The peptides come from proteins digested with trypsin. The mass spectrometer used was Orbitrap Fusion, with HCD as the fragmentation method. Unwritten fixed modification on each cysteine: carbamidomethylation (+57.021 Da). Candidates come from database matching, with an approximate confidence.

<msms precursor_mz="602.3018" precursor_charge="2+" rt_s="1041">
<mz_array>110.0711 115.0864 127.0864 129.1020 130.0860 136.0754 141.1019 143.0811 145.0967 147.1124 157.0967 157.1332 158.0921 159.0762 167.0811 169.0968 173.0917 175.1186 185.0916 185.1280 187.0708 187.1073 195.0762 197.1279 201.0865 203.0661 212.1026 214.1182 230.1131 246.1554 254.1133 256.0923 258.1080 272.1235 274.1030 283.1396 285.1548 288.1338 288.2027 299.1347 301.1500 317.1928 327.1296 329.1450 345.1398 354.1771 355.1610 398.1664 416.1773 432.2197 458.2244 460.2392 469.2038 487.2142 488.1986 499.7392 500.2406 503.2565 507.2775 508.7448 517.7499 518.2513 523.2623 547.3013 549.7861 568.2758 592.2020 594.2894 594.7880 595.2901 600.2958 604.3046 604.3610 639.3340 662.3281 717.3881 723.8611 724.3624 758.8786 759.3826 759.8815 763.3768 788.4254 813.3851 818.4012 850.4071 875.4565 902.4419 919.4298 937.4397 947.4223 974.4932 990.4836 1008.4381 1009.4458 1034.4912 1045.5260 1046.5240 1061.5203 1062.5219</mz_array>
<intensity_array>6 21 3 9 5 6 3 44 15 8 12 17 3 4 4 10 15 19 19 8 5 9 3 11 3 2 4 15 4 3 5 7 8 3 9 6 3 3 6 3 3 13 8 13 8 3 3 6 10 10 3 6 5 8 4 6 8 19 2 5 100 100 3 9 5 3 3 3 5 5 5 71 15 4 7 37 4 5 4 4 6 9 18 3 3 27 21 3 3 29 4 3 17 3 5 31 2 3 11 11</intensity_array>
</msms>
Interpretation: AAADSALATDAAR
How sure: 98%
Other contenders: none close
Formula: C48H82N16O20
Monoisotopic mass: 1202.5891 Da
Bond coverage: 10 of 12
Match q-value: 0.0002
Order taken from the database: A8-T9
What each peak is:
- y6, 604.3046
- b2, 143.0811
- y7, 717.3881
- a2, 115.0864
- y9, 875.4565
- y1, 175.1186
- y8, 788.4254
- y10, 990.4836
- b3, 214.1182
- b4, 329.1450
- y3, 317.1928
- y11 M+1, 1062.5219
- y11, 1061.5203
- y4, 432.2197
- b5, 416.1773
- int. ADS, 274.1030
- int. AADS, 345.1398
- int. AAD, 258.1080
- b6, 487.2142
- int. ADS-H2O, 256.0923
- b5-H2O, 398.1664
- b6-H2O, 469.2038
- b7, 600.2958
- y2, 246.1554
- a4, 301.1500
- y1-NH3, 158.0921